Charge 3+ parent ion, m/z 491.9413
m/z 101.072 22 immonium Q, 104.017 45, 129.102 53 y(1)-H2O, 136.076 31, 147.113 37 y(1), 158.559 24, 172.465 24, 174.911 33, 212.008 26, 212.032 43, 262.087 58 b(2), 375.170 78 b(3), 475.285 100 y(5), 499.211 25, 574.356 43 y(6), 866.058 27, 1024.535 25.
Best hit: M[Oxidation]NIIQGNLVGTGLK
Reliability: good, 90%
Modified residues: oxidation on M1
Theoretical neutral mass: 1472.8021 Da
Precursor mass error: -0.0 ppm
Share of listed intensity explained: 56%
Backbone bonds with an ion: 5 of 13
Protein match: 6,7-dimethyl-8-ribityllumazine synthase (ribH, P11998)
Location: 1-14

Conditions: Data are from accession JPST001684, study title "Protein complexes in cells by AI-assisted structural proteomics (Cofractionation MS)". The sample comes from Bacillus subtilis subsp. subtilis str. 168. The proteins underwent trypsin digestion. Instrument for these spectra: Q Exactive.